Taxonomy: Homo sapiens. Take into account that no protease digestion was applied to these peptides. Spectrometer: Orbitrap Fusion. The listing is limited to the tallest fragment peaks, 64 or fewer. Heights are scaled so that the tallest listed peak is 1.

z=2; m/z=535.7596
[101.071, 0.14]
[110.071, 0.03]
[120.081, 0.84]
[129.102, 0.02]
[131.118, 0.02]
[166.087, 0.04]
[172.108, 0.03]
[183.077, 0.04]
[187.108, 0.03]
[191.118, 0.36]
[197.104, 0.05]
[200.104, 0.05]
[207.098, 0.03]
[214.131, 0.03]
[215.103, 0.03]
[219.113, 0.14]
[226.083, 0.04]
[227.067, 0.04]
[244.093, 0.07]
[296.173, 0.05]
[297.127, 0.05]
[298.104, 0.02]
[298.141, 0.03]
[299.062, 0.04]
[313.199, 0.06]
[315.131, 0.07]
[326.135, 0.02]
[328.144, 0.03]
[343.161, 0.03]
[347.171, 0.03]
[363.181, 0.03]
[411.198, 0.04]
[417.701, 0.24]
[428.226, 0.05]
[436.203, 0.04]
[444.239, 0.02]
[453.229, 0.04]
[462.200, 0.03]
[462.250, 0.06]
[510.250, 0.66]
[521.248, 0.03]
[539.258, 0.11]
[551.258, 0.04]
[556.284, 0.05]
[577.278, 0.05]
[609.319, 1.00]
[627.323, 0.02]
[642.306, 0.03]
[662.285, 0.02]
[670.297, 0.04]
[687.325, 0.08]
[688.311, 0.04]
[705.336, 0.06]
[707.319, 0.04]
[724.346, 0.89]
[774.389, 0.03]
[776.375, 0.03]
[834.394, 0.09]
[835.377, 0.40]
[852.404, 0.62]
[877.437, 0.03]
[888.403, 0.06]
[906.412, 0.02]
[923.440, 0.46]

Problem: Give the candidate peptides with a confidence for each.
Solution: {"FAQDVGRMF": "confident, 99%"}

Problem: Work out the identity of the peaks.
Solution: 101.071 is immonium Q; 120.081 is immonium F; 166.087 is y1; 172.108 is AQ-28 internal; 187.108 is DV-28 internal; 191.118 is a2; 200.104 is AQ internal; 214.131 is GR internal; 215.103 is DV internal; 219.113 is b2; 244.093 is QD internal; 297.127 is y2; 313.199 is VGR internal; 315.131 is AQD internal; 343.161 is QDV internal; 347.171 is b3; 417.701 is y7-18^2+; 428.226 is DVGR internal; 436.203 is y3-17; 444.239 is VGRM internal; 453.229 is y3; 462.200 is b4; 510.250 is y4; 609.319 is y5; 707.319 is y6-17; 724.346 is y6; 774.389 is b7; 834.394 is y7-18; 835.377 is y7-17; 852.404 is y7; 888.403 is b8-17; 906.412 is y8-17; 923.440 is y8

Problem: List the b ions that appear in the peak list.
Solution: b2, b3, b4 and b7.